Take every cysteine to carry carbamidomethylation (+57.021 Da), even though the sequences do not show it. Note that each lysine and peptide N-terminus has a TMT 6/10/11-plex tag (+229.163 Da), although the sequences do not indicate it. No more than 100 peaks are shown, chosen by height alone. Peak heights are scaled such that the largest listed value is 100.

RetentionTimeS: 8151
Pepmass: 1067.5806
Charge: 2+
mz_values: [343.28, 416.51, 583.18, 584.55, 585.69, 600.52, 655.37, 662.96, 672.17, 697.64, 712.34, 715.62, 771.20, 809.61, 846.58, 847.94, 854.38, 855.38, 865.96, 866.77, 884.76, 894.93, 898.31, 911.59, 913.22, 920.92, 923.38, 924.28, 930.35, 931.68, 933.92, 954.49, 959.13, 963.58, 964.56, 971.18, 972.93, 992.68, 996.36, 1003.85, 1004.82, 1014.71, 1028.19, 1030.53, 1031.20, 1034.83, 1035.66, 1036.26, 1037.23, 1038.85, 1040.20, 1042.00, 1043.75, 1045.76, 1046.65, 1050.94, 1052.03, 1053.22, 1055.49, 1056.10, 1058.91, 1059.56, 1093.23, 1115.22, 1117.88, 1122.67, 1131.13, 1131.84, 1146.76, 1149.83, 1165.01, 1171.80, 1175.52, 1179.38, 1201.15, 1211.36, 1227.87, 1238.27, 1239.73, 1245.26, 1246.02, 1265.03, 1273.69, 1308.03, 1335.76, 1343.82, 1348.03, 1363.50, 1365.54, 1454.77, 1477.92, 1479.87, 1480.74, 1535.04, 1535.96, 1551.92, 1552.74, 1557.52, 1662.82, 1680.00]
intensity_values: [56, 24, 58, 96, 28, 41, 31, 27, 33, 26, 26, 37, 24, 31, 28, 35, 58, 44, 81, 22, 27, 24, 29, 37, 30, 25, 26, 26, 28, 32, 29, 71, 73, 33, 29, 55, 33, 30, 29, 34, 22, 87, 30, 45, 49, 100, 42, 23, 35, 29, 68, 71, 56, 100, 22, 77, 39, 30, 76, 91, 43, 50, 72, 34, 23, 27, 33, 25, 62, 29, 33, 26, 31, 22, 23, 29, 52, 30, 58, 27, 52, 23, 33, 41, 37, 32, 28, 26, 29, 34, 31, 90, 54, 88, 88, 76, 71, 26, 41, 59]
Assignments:
y5 600.52
y6 715.62
y8 963.58
y13 1479.87
b1 343.28
b3 584.55
b4 655.37
b9 1171.80
b12 1535.04
b13 1662.82
y6-H2O 697.64
b5 or y12++ 712.34
p-H2O++ 1058.91
b3 M+1 585.69
y13 M+1 1480.74
b12 M+1 1535.96
Candidate: IIQAGGECITFDQLALR, 0.99
PTMs: only the fixed ones; Calculated monoisotopic mass: 2133.1455 Da; Precursor error: +0.5 ppm; Matched intensity: 19%; Bonds covered: 7 of 16; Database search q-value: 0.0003; Protein: 60S ribosomal protein L18-2 (PAPYR_6502, A0ABQ8UIS3); Protein positions: 189-205; Taxon: Paratrimastix pyriformis; Neutral mass: 2133.147 Da; Order not shown by the fragments: I2-Q3, G5-I9, T10-F11, L14-R17

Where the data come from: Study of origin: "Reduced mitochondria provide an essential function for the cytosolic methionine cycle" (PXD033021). Material from Paratrimastix pyriformis was analysed. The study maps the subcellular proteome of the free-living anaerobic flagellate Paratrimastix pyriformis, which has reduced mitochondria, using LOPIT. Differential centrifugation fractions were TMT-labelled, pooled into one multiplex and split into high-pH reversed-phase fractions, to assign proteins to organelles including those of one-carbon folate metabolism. Cleaved with trypsin. Peptides were fragmented with CID and the spectra were recorded on Orbitrap Fusion. Low-resolution MS/MS; allow 0.5 m/z on fragment masses.